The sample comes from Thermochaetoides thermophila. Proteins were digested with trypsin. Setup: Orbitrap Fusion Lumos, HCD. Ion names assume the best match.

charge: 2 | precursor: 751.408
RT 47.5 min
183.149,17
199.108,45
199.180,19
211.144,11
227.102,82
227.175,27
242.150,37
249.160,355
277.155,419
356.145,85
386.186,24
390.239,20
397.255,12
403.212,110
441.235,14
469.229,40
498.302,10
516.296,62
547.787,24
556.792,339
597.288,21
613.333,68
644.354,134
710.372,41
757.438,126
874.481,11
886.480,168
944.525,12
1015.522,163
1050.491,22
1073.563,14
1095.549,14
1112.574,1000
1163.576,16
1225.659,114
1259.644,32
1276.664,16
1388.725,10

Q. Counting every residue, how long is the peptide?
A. Residues: 12.

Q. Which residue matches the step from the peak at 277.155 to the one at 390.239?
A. Peak-to-peak difference 113.084; matches leucine or isoleucine (L/I), residue mass 113.084.

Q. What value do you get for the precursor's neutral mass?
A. (m/z − 1.00728) × 2 = 1500.801 Da.

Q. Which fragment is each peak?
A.
y3	403.212
y4	516.296
y5	644.354
y6	757.438
y7	886.480
y8	1015.522
y9	1112.574
y9(2+)	556.792
y10	1225.659
y10(2+)	613.333
y11	1388.725
b2	277.155
b3	390.239
y3-NH3	386.186
y9-NH3	1095.549
y9-H2O(2+)	547.787
a2	249.160
internal LP-CO	183.149
internal PE-CO	199.108
internal LP	211.144
internal PE	227.102
internal IQ	242.150
internal PEE	356.145
internal LPEE	469.229
internal PEEIQ	597.288
internal PEEIQL	710.372

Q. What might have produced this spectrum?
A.
#1 LYLPEEIQLPMR (prob. 0.99)

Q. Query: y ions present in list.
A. y3, y4, y5, y6, y7, y8, y9, y10 and y11.

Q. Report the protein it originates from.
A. Uncharacterized protein (CTHT_0025040, G0S5P9, Chaetomium thermophilum), residues 237 to 248.

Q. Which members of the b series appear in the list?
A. b2 and b3.

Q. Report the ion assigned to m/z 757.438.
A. m/z 757.438, ion y6, the last 6 residues (IQLPMR), charge 1+.